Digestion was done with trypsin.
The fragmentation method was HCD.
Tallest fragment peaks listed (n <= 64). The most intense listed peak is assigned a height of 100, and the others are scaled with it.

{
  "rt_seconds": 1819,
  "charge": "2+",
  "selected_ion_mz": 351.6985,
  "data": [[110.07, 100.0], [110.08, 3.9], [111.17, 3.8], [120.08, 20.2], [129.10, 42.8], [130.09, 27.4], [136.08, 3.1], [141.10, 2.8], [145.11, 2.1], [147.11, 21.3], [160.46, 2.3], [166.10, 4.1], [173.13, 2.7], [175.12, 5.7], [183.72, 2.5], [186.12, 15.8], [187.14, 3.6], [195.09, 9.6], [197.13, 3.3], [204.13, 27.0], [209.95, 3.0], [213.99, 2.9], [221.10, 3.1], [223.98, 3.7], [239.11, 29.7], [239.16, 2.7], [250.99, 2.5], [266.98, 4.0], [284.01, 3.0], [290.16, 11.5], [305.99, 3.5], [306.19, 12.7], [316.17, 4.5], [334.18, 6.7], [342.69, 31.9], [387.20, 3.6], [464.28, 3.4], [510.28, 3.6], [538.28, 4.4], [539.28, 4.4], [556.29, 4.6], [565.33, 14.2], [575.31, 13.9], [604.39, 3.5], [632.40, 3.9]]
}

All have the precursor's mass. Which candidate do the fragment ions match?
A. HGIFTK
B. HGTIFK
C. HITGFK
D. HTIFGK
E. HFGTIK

The answer is D.

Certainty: 0.90
Fragment ions:
| m/z | ion |
|---|---|
| 110.07 | imm(H) |
| 129.10 | y1-H2O |
| 342.69 | precursor-H2O++ |
| 239.11 | b2 |
| 130.09 | y1-NH3 |
| 204.13 | y2 |
| 147.11 | y1 |
| 120.08 | imm(F) |
| 186.12 | y2-H2O |
| 565.33 | y5 |
| 334.18 | b3-H2O |
| 556.29 | b5 |
| 538.28 | b5-H2O |
| 464.28 | y4 |
| 221.10 | b2-H2O |